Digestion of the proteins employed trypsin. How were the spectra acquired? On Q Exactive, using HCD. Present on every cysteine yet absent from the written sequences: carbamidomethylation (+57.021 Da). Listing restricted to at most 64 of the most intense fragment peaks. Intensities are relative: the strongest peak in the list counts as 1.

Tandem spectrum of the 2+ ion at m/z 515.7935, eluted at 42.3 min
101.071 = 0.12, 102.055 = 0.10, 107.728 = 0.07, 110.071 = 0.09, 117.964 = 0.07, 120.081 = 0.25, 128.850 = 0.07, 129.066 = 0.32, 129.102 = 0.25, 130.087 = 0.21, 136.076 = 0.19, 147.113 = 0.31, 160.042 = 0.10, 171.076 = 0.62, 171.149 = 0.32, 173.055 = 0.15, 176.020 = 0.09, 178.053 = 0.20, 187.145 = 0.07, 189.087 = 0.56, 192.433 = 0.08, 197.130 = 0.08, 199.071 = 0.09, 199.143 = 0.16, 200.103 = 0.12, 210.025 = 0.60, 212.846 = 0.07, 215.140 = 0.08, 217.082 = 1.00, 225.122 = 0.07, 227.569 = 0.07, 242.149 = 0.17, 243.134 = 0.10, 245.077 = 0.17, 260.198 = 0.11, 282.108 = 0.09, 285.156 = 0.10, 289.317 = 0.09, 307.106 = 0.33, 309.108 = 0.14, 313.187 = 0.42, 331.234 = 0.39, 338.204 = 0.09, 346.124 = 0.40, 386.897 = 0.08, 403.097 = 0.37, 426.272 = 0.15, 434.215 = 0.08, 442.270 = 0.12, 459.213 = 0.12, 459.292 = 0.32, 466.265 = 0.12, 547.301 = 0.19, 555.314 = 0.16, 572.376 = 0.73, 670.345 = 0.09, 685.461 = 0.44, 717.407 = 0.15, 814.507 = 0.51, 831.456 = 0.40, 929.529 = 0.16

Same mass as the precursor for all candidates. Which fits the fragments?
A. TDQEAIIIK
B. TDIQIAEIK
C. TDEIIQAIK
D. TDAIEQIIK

(C)

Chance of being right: 99%
Fragment annotation: 101.071 [imm Q] | 102.055 [imm E] | 129.102 [y1-H2O] | 130.087 [y1-NH3] | 147.113 [y1] | 189.087 [a2] | 199.071 [b2-H2O] | 200.103 [int QA] | 215.140 [int EI-CO] | 217.082 [b2] | 225.122 [int EI-H2O] | 242.149 [int IQ] | 243.134 [int EI] | 245.077 [int DE] | 260.198 [y2] | 313.187 [int IQA] | 331.234 [y3] | 346.124 [b3] | 426.272 [int IIQA] | 442.270 [y4-NH3] | 459.213 [b4] | 459.292 [y4] | 572.376 [y5] | 685.461 [y6] | 814.507 [y7] | 929.529 [y8]